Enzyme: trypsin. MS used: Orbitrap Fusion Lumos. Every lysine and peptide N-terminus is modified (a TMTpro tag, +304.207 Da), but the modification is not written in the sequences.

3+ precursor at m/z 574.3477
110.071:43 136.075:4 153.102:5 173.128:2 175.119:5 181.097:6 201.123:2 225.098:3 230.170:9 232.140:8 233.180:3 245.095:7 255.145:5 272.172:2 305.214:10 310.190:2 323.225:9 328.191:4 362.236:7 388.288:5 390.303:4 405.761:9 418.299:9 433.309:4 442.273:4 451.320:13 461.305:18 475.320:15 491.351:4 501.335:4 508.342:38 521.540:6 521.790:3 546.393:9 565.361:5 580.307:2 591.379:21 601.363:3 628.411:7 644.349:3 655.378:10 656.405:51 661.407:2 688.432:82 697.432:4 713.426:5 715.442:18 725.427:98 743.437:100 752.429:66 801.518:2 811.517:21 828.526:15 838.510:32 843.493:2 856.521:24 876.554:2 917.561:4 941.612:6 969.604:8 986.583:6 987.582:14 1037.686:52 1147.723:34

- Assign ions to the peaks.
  [(110.07, "imm. H"), (173.13, "SL-CO internal"), (201.12, "SL internal"), (225.10, "HS internal"), (245.10, "PM[+15.9949] internal"), (305.21, "whole tag"), (328.19, "y(3)++"), (433.31, "y(1)-H2O+"), (451.32, "y(1)+"), (491.35, "a(2)+"), (501.34, "b(2)-H2O+"), (508.34, "y(2)+"), (591.38, "y(3)-CH4SO+"), (628.41, "a(3)+"), (655.38, "y(3)+"), (656.41, "b(3)+"), (688.43, "y(4)-CH4SO+"), (715.44, "a(4)+"), (725.43, "b(4)-H2O+"), (743.44, "b(4)+"), (752.43, "y(4)+"), (801.52, "y(5)-CH4SO+"), (828.53, "a(5)+"), (838.51, "b(5)-H2O+"), (856.52, "b(5)+"), (941.61, "a(6)+"), (969.60, "b(6)+")]

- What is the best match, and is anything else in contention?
  TIHSLIPM[+15.9949]GK, 0.99

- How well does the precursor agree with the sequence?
  Error +0.6 ppm vs. calculated m/z 574.3474.

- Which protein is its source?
  Lipopolysaccharide-responsive and beige-like anchor protein (Lrba, Q9ESE1), residues 1473 to 1482.